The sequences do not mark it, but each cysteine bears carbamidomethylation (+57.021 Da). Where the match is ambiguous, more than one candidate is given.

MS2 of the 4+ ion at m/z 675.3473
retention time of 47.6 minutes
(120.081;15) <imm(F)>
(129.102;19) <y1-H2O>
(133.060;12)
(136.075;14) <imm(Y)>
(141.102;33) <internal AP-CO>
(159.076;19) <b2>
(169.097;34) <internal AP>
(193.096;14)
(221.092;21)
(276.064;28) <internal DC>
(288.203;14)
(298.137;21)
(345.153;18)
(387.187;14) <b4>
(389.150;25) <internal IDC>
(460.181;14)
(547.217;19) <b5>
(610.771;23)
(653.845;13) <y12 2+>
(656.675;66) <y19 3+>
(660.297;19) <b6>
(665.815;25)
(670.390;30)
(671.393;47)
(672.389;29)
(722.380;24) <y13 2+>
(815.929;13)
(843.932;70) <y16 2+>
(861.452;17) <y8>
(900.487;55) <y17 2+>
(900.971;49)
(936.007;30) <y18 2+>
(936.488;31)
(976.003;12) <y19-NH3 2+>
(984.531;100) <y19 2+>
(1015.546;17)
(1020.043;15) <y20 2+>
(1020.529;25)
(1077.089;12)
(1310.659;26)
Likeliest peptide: TGIDCLAPALGSVHGPYKGEPNLGFK
Est. probability: 0.90
Modifications: only the fixed ones; Backbone bonds with an ion: 11 of 25; Observed mass: 2697.360 Da; Order taken from the database: T1-G2, I3-D4, G11-V13, G15-K18, G19-K26

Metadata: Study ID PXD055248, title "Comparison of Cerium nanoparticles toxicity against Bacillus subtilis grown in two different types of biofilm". Organism: Bacillus subtilis. The sample: strain: NCIB3610. The enzyme used for digestion was trypsin. Instrument for these spectra: Q Exactive.